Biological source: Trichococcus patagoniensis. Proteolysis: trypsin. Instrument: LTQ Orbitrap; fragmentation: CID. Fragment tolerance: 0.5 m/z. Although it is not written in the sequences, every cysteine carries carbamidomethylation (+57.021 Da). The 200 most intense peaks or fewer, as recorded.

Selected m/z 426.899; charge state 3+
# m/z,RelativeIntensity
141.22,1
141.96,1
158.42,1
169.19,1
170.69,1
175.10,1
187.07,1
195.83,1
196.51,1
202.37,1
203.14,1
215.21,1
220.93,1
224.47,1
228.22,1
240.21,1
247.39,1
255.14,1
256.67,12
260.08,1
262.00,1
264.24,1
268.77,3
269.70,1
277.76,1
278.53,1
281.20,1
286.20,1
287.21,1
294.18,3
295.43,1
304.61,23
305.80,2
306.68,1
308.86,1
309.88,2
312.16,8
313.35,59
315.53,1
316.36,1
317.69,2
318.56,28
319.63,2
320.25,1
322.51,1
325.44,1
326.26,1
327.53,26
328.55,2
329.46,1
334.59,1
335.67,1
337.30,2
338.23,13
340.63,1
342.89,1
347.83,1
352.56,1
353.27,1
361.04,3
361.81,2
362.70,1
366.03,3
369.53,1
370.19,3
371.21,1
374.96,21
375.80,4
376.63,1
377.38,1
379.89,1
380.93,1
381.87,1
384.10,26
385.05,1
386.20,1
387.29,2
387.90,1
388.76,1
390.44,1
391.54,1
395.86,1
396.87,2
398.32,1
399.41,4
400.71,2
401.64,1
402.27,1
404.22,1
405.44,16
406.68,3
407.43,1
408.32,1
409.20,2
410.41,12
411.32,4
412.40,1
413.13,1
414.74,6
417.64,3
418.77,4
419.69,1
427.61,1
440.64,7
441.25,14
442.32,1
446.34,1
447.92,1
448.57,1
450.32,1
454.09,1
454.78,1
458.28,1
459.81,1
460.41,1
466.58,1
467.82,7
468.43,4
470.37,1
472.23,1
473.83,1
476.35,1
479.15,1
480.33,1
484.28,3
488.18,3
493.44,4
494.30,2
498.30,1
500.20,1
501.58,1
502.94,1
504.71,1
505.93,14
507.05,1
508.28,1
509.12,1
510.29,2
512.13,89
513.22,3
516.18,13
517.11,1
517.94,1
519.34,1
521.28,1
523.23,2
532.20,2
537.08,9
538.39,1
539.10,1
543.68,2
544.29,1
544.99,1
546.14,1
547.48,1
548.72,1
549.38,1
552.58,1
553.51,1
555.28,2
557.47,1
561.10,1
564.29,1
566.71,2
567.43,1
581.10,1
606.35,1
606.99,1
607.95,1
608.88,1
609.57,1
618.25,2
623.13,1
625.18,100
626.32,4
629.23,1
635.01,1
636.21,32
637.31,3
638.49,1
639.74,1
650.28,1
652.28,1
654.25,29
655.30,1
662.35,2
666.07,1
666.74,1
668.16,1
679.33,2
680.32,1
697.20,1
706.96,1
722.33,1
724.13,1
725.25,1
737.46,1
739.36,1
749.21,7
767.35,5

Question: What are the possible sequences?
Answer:
#1 EKLSPVLAM[+15.9949]M[+15.9949]K (confidence 99%)

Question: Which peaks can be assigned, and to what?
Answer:
- 256.67: y(4)++
- 294.18: y(2)+
- 313.35: y(5)++
- 318.56: b(6)-H2O++
- 327.53: b(6)++
- 384.10: b(7)++ or y(10)+++
- 441.25: y(3)+ or b(4)-NH3+
- 512.13: y(4)+
- 513.22: y(4)+ isotope
- 625.18: y(5)+
- 626.32: y(5)+ isotope
- 654.25: b(6)+
- 655.30: b(6)+ isotope
- 767.35: b(7)+

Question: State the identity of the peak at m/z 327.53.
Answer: m/z: 327.53 | Ion: b(6)++ | Description: the first 6 residues (EKLSPV), charge 2+